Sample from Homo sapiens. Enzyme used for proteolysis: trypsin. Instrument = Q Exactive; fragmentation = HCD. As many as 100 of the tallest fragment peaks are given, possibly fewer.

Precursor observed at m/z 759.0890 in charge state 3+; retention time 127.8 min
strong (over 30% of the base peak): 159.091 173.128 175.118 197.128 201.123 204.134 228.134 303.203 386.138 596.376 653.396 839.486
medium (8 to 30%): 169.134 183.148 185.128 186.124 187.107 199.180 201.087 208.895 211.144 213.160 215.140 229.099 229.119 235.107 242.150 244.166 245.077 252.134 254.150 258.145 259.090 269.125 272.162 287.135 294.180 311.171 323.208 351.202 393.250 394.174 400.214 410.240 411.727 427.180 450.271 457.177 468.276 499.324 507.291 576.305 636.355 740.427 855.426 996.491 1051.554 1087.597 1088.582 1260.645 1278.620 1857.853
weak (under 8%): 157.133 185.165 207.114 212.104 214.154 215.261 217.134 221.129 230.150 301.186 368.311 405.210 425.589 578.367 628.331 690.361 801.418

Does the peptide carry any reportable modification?
No modifications to list.

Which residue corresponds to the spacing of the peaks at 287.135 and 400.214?
A gap of 113.079 fits leucine or isoleucine (L/I), residue mass 113.084.

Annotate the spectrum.
204.134 is y2 | 303.203 is y3 | 499.324 is y5 | 596.376 is y6 | 653.396 is y7 | 839.486 is y8 | 1087.597 is y10 | 636.355 is y12 2+ | 287.135 is b4 | 400.214 is b5 | 740.427 is b8 | 186.124 is y2-H2O | 187.107 is y2-NH3 | 411.727 is y8-NH3 2+ | 269.125 is b4-H2O | 252.134 is int(GPP) | 254.150 is int(ASL-H2O) | 272.162 is int(ASL) | 294.180 is int(PPV) | 351.202 is int(GPPV) | 393.250 is int(PPVV) | 405.210 is int(QLY) | 450.271 is int(PPVVG) | 159.091 is immonium W

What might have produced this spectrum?
AGASLVQLYTALTFWGPPVVGK (very strong, 99%)